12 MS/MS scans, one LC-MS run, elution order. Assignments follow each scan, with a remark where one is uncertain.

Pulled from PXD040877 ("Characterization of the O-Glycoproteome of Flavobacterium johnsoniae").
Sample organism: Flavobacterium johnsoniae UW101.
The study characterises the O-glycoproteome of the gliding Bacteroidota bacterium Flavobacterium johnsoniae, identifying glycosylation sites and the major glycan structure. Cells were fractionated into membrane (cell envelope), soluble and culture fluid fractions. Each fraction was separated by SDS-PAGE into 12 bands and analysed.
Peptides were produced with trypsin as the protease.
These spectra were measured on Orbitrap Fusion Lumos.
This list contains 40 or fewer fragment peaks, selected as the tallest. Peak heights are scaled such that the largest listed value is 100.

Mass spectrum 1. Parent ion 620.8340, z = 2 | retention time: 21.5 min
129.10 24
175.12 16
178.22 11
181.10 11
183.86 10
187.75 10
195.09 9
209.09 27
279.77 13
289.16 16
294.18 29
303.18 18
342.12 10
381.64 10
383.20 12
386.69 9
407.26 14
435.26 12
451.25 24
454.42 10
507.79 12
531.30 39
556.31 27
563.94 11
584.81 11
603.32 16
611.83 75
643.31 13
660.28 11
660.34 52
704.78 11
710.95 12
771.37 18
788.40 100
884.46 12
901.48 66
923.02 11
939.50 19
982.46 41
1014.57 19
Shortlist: {"EPILQENKNR": "99%"}
Molecular formula: C52H89N17O18 | Error: -3.0 ppm | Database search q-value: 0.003 | Termini: one end was not made by the enzyme
Assignments: {"788.40": "y6", "611.83": "prec-H2O^2", "901.48": "y7", "660.34": "y5", "531.30": "y4", "556.31": "y9^2", "209.09": "b2-H2O", "451.25": "y7^2", "1014.57": "y8", "771.37": "y6-NH3", "175.12": "y1", "289.16": "y2", "643.31": "y5-NH3", "435.26": "b4-H2O", "507.79": "y8^2", "884.46": "y7-NH3"}

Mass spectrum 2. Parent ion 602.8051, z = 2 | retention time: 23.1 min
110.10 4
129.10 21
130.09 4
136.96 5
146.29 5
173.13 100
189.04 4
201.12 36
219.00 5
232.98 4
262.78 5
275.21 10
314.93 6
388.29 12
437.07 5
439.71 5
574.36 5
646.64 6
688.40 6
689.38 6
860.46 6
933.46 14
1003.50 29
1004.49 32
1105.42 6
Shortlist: {"SIADEN(deam)ADLKK": "95%"}
Molecular formula: C50H85N13O21 | Error: -2.2 ppm | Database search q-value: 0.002
Assignments: {"173.13": "a2", "201.12": "b2", "1004.49": "y9", "129.10": "y1-H2O", "933.46": "y8", "388.29": "y3", "275.21": "y2", "689.38": "y6", "574.36": "y5", "130.09": "y1-NH3"}

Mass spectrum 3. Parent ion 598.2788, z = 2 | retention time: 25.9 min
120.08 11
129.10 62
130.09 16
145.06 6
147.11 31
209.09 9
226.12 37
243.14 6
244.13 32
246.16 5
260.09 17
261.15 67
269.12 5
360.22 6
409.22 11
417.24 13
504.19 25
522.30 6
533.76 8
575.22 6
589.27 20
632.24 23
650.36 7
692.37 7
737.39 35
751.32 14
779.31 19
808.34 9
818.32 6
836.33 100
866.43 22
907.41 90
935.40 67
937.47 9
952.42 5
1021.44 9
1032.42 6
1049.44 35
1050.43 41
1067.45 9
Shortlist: {"ERCDAGFGVNK": "99%"}
Molecular formula: C49H78N16O17S | Error: -1.8 ppm | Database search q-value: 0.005
Assignments: {"836.33": "b8", "907.41": "a9", "261.15": "y2", "935.40": "b9", "129.10": "y1-H2O", "1049.44": "b10", "244.13": "y2-NH3", "147.11": "y1", "504.19": "b4", "632.24": "b6", "589.27": "prec-H2O^2", "779.31": "b7", "130.09": "y1-NH3", "751.32": "a7", "417.24": "y4", "120.08": "immonium F", "808.34": "a8", "1021.44": "a10", "533.76": "y10^2", "692.37": "y7", "818.32": "b8-H2O", "243.14": "y2-H2O", "360.22": "y3", "575.22": "b5", "1032.42": "b10-NH3", "269.12": "b2-NH3"}

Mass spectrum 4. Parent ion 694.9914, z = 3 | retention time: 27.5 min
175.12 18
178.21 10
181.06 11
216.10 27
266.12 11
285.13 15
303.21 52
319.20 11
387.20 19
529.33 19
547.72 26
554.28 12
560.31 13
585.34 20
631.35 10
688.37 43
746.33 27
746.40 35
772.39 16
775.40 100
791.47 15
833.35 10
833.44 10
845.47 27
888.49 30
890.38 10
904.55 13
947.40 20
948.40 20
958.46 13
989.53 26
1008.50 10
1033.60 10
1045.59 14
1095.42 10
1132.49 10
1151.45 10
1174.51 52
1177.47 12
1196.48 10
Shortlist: {"HFQFE(cam)SNM(ox)TLSGAAADKR": "55%", "H(cam)FQFESNM(ox)TLSGAAADKR": "20%"}
The fragments leave the site open.
Assignments under the best match: {"775.40": "y8", "303.21": "y2", "688.37": "y7", "888.49": "y9", "216.10": "internal SGA", "746.33": "b5", "547.72": "b8^2", "989.53": "y10", "948.40": "b7 13C", "947.40": "b7", "175.12": "y1", "285.13": "b2", "560.31": "y5", "1177.47": "b9-H2O", "631.35": "y6", "833.35": "b6"}

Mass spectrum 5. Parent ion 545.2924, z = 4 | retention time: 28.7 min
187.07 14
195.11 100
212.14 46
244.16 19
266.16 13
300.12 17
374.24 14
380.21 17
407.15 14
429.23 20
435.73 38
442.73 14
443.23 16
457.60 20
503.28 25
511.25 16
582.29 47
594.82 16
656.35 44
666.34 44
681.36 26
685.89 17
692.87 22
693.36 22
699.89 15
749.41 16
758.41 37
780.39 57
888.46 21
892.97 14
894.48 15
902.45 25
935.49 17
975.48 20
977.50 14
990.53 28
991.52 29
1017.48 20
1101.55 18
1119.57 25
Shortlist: {"(+26)-GKPSDAVLHKEPLNYENIK": "65%"}
Assignments: {"195.11": "b2-NH3", "780.39": "y6", "582.29": "b6", "212.14": "b2", "656.35": "y17^3", "666.34": "y5", "991.52": "y8 13C", "990.53": "y8", "681.36": "b7", "1119.57": "y9", "503.28": "y4", "693.36": "y11^2 13C", "692.87": "y11^2", "429.23": "b12^3", "1101.55": "y9-H2O", "935.49": "y16^2", "300.12": "internal PSD", "594.82": "b11^2", "749.41": "y12^2", "511.25": "b5", "699.89": "b13^2", "187.07": "internal DA", "374.24": "y3", "407.15": "internal NYE", "266.16": "internal HK"}

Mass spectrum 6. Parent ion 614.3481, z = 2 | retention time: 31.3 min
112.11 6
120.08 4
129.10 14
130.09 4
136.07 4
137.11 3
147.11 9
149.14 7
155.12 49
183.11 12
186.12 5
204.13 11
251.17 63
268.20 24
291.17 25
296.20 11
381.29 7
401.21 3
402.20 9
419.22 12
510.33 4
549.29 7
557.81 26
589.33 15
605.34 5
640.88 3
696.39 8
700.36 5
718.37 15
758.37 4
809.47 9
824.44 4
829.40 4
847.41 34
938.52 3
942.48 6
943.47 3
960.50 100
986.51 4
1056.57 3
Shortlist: {"(+26)-IKLEEGIQSGK": "70%"}
Assignments: {"960.50": "y9", "251.17": "b2-NH3", "847.41": "y8", "291.17": "y3", "268.20": "b2", "718.37": "y7", "589.33": "y6", "129.10": "y1-H2O", "419.22": "y4", "204.13": "y2", "809.47": "b7", "402.20": "y4-NH3", "147.11": "y1", "696.39": "b6", "381.29": "b3", "112.11": "a1", "942.48": "y9-H2O", "605.34": "prec-H2O^2", "700.36": "y7-H2O", "186.12": "y2-H2O", "130.09": "y1-NH3", "829.40": "y8-H2O", "510.33": "b4", "943.47": "y9-NH3", "401.21": "y4-H2O"}

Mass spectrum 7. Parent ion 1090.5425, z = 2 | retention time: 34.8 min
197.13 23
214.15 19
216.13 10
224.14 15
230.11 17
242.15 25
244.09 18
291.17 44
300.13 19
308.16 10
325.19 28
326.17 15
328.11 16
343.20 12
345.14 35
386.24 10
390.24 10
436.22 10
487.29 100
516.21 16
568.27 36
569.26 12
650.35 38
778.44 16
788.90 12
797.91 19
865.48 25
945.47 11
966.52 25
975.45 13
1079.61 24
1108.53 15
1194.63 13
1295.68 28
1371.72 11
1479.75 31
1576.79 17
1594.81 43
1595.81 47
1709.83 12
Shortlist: {"QLTQDPW(ox)TDITSKYPVGSK": "70%", "QLTQDP(ox)WTDITSKYPVGSK": "5%"}
The fragments leave the site open.
Assignments under the best match: {"487.29": "y5", "1595.81": "y14 13C", "291.17": "y3", "1594.81": "y14", "650.35": "y6", "568.27": "b5-H2O", "345.14": "internal TQD", "1479.75": "y13-H2O", "325.19": "b3-H2O", "1295.68": "y12", "242.15": "b2", "865.48": "y8", "966.52": "y9", "1079.61": "y10", "197.13": "internal PV", "300.13": "internal PW(ox)", "214.15": "a2", "797.91": "y14^2", "244.09": "internal QD", "230.11": "internal TQ", "1576.79": "y14-H2O", "516.21": "internal DPW(ox)T", "778.44": "y7", "224.14": "b2-H2O", "326.17": "b3-NH3", "1194.63": "y11", "788.90": "y14-H2O^2", "343.20": "b3", "1709.83": "y15", "945.47": "b16^2", "216.13": "y2-H2O", "390.24": "y4"}

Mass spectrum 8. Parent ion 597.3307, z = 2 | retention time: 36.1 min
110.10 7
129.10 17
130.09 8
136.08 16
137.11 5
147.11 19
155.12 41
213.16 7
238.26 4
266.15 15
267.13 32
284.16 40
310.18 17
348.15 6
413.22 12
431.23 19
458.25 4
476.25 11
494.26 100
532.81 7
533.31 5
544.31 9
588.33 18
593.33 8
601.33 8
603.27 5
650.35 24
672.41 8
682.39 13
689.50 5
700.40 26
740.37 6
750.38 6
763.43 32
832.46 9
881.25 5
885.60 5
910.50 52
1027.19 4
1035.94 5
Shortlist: {"(+26)-EKFLGVPSYK": "90%"}
Error: -2.0 ppm | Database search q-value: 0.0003
Assignments: {"494.26": "y4", "910.50": "y8", "284.16": "b2", "267.13": "b2-NH3", "763.43": "y7", "700.40": "b6", "650.35": "y6", "147.11": "y1", "431.23": "b3", "588.33": "prec-H2O^2", "129.10": "y1-H2O", "310.18": "y2", "136.08": "immonium Y", "266.15": "b2-H2O", "682.39": "b6-H2O", "413.22": "b3-H2O", "476.25": "y4-H2O", "544.31": "b4", "130.09": "y1-NH3", "672.41": "a6", "593.33": "y5", "601.33": "b5", "348.15": "internal PSY"}

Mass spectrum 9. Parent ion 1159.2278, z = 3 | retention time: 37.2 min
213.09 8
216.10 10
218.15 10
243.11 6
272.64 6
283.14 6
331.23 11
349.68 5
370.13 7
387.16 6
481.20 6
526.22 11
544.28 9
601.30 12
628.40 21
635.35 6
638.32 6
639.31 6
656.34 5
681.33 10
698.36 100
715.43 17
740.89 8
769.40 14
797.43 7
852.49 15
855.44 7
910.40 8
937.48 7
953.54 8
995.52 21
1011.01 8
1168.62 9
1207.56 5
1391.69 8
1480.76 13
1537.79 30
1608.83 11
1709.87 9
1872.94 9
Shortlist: {"GVTNGNLNQSNEEVFYTAGPNTNTTHSPSILAK": "90%"}
Molecular formula: C148H231N43O54 | Error: -1.0 ppm | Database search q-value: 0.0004 | Termini: one end was not made by the enzyme
Assignments: {"1537.79": "y15", "628.40": "y6", "715.43": "y7", "852.49": "y8", "769.40": "y15^2", "1480.76": "y14", "526.22": "b6-NH3", "331.23": "y3", "1608.83": "y16", "218.15": "y2", "216.10": "internal TN", "1872.94": "y18", "1709.87": "y17", "1168.62": "y11", "953.54": "y9", "740.89": "y14^2", "855.44": "y17^2", "638.32": "b7-H2O", "639.31": "b7-NH3", "243.11": "internal NQ", "635.35": "y12^2", "387.16": "internal TNGN", "656.34": "b7"}

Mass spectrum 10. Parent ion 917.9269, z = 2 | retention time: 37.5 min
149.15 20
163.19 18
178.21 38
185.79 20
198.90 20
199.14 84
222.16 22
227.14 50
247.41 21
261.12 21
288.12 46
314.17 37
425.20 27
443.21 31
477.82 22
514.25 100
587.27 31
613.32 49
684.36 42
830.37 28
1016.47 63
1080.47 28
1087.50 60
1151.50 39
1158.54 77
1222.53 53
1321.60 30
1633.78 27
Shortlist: {"(+26)-SLSEAVAASYGWHGAM(ox)R": "85%"}
Error: -4.1 ppm | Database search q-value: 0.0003
Assignments: {"514.25": "b5", "199.14": "a2", "1158.54": "y11-CH4SO", "1016.47": "y9-CH4SO", "1087.50": "y10-CH4SO", "1222.53": "y11", "227.14": "b2", "613.32": "b6", "288.12": "internal SEA", "684.36": "b7", "1151.50": "y10", "314.17": "b3", "443.21": "b4", "587.27": "y5", "1321.60": "y12", "1080.47": "y9", "830.37": "y7", "425.20": "b4-H2O"}

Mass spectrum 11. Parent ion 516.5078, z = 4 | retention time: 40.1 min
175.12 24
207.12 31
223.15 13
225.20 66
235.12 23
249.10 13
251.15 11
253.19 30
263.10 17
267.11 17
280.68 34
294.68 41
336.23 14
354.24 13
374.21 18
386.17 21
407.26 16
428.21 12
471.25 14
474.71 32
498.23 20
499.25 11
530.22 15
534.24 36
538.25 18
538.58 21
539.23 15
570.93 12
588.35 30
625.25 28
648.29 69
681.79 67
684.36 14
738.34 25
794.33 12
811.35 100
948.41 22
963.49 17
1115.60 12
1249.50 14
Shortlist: {"(+26)-ILTPHILGDEHYNC(cam)AQR": "80%"}
Assignments: {"811.35": "y6", "648.29": "y5", "681.79": "y11^2", "225.20": "a2", "294.68": "b5^2", "534.24": "y4", "474.71": "y7^2", "207.12": "internal PH-CO", "253.19": "b2", "588.35": "b5", "625.25": "y10^2", "738.34": "y12^2", "175.12": "y1", "235.12": "internal PH", "948.41": "y7", "538.58": "y13^3 13C", "374.21": "y3", "538.25": "y13^3", "267.11": "internal EH", "530.22": "y8-H2O^2", "539.23": "y8^2", "336.23": "b3-H2O", "1249.50": "y10", "223.15": "internal HI-CO", "354.24": "b3", "249.10": "internal EH-H2O", "794.33": "y6-NH3", "1115.60": "b10", "251.15": "internal HI"}

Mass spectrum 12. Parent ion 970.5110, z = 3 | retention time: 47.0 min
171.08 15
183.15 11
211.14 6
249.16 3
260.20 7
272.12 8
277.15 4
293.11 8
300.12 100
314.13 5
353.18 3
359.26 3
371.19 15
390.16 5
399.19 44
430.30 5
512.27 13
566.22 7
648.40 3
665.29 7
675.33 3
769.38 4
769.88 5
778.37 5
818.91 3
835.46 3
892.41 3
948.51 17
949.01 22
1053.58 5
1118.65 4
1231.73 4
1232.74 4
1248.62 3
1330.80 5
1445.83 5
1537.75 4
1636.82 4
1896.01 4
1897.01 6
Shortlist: {"(+26)-SGEVIYEPIPESHDVLNKDIAFAVIK": "90%"}
Error: -3.8 ppm | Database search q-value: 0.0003
Assignments: {"300.12": "b3", "399.19": "b4", "949.01": "y17^2 13C", "948.51": "y17^2", "171.08": "b2", "371.19": "a4", "512.27": "b5", "183.15": "internal PI-CO", "293.11": "internal YE", "272.12": "a3", "260.20": "y2", "566.22": "internal PESHD", "665.29": "internal PESHDV", "1897.01": "y17 13C", "211.14": "internal PI", "430.30": "y4", "1445.83": "y13", "1053.58": "y19^2", "390.16": "internal YEP", "314.13": "internal PES", "1330.80": "y12", "1896.01": "y17", "277.15": "internal IY", "1232.74": "y11 13C", "1231.73": "y11", "1118.65": "y10", "249.16": "internal IY-CO", "648.40": "y6", "835.46": "y15^2", "359.26": "y3", "675.33": "b6"}